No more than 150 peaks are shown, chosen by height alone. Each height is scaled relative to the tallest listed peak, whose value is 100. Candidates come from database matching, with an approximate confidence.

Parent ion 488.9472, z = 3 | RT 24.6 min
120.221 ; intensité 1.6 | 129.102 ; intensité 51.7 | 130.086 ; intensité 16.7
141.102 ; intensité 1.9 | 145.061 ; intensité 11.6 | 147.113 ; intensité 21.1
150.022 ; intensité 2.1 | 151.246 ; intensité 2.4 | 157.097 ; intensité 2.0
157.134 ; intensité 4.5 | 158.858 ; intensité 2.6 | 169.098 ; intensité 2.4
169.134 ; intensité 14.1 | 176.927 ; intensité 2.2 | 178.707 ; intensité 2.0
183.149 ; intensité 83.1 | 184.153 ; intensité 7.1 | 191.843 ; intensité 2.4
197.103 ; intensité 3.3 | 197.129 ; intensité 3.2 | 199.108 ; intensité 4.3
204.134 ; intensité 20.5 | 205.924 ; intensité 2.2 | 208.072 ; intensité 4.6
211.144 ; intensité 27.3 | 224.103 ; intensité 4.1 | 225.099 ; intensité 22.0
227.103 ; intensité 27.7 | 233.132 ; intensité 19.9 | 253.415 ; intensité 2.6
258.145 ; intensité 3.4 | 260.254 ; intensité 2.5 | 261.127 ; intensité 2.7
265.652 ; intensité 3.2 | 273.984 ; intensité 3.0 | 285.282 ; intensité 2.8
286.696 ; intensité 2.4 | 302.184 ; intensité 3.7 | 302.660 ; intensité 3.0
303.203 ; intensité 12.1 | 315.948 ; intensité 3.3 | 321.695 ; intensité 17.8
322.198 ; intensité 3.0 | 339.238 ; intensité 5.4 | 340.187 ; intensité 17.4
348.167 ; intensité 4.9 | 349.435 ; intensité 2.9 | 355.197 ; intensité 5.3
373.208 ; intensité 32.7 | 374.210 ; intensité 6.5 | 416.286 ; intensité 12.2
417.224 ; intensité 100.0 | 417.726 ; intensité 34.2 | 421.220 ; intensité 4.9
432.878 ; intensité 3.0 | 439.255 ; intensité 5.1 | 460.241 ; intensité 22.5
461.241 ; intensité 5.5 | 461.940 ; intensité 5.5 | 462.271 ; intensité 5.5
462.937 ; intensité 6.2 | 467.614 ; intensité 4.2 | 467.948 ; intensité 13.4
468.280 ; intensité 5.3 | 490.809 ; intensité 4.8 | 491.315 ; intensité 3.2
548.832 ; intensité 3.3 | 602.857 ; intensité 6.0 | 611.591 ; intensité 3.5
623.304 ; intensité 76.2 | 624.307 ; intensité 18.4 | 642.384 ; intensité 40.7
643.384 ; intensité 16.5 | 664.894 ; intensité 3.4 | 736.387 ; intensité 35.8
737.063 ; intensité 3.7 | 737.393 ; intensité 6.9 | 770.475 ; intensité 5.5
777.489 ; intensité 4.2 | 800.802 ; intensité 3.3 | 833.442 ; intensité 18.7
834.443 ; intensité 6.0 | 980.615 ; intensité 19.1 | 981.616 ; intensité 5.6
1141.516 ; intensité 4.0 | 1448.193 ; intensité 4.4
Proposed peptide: M(+15.99)LSHPLKPELVGK
Conf.: 0.99
Other candidates: nothing close
Modified residues: oxidation on M1 | Molecular formula: C66H113N17O18S | Calculated monoisotopic mass: 1463.8170 Da | Explained intensity: 32% | Bond coverage: 8 of 12 | Source protein: Histidine kinase (THSYN_07935, A0A2K8U5M2) | Protein's organism: Candidatus Thiodictyon | Neutral mass: 1463.820 Da | Stretches of unproven order: M1-L2, S3-H4, P5-L6, P8-E9
Fragment annotation:
129.102: y1-H2O
130.086: y1-NH3
147.113: y1
197.129: b2-CH4SO
204.134: y2
233.132: a2
261.127: b2
303.203: y3
321.695: y6^2
322.198: y6^2 M+1
339.238: internal PLK
340.187: internal PEL
355.197: internal KPE
416.286: y4
421.220: b4-CH4SO
439.255: internal PELV
467.614: p-CH4SO^3
468.280: internal LKPE
490.809: y9^2
491.315: y9^2 M+1
602.857: y11^2
642.384: y6
643.384: y6 M+1
770.475: y7
980.615: y9
981.616: y9 M+1

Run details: Biological source: Candidatus Thiodictyon syntrophicum str. Cad16. Recorded for this sample: strain: Cad16T; genome: GCA_002813775.1; material: cells from in situ dialysis bag culture; medium: autotrophic Pfennig's medium II; setting: Lake Cadagno chemocline, in situ. Protein digestion was performed with trypsin. The measurements used Q Exactive as the mass spectrometer and HCD for fragmentation.